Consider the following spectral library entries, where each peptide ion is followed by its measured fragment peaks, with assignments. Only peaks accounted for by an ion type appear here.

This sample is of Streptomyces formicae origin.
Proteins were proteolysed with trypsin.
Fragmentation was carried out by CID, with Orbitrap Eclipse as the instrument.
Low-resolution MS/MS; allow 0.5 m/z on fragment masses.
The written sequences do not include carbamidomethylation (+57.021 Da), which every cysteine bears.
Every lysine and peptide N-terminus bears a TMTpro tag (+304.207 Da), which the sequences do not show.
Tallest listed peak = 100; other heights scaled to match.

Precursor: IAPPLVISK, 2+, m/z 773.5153
390.29 / 11 <a1+>
418.30 / 40 <b1+>
451.36 / 7 <y1+>
461.38 / 1 <a2+>
489.34 / 58 <b2+>
529.41 / 19 <y7++>
538.34 / 16 <y2+>
651.45 / 14 <y3+>
750.47 / 8 <y4+>
764.47 / 3 <precursor-H2O++>
796.48 / 3 <b5+>
895.65 / 11 <b6+>
896.66 / 1 <b6+ 13C>
960.65 / 5 <y6+>
1008.70 / 10 <b7+>
1009.53 / 1 <b7+ 13C>
1057.72 / 100 <y7+>
1058.66 / 15 <y7+ 13C>
1095.71 / 4 <b8+>
1128.73 / 51 <y8+>
1129.69 / 10 <y8+ 13C>
Confidence: 0.99

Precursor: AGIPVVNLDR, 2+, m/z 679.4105
348.23 / 6 <a1+>
376.22 / 25 <b1+>
433.28 / 21 <b2+>
500.25 / 6 <y4-NH3+>
517.18 / 5 <y4+>
518.34 / 16 <a3+>
546.35 / 100 <b3+>
547.26 / 7 <b3+ 13C>
599.35 / 4 <y5-NH3+>
616.38 / 6 <y5+>
670.34 / 24 <precursor-H2O++>
742.50 / 23 <b5+>
812.46 / 94 <y7+>
841.62 / 18 <b6+>
925.51 / 10 <y8+>
955.54 / 10 <b7+>
982.54 / 55 <y9+>
983.46 / 7 <y9+ 13C>
1068.59 / 4 <b8+>
1183.73 / 81 <b9+>
1184.69 / 12 <b9+ 13C>
Confidence: 0.99